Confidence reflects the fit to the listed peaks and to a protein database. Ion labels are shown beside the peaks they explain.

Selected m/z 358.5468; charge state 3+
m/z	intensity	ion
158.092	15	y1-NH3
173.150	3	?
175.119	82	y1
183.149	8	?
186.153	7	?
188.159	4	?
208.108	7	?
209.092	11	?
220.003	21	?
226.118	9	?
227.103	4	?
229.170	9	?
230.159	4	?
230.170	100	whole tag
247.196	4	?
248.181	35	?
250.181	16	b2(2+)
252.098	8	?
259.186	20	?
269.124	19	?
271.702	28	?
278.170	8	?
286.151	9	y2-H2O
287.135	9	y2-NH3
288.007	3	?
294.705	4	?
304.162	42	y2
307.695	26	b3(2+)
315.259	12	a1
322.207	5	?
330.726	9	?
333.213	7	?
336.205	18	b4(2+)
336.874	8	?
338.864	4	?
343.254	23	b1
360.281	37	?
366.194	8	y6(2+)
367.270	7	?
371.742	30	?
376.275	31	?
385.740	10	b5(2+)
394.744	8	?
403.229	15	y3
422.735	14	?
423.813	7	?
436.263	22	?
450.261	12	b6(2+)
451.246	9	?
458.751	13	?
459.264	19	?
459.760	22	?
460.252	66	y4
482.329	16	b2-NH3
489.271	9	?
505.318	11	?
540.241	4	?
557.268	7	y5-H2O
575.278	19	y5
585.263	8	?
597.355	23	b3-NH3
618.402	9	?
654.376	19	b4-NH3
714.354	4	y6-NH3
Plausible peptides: {"(+229.16)-LRDGVER": 0.99}
PTMs: a TMT 6/10/11-plex tag on the N-terminus; Elemental formula: C42[13C]4H81N14[15N]O14; Explained intensity: 52%; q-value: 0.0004; Source protein: EMILIN-1 (EMILIN1, Q9Y6C2); Neutral mass: 1072.619 Da

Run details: This one is from Homo sapiens. The proteins were cleaved with trypsin. Tandem mass spectra were obtained on Q Exactive by means of HCD fragmentation.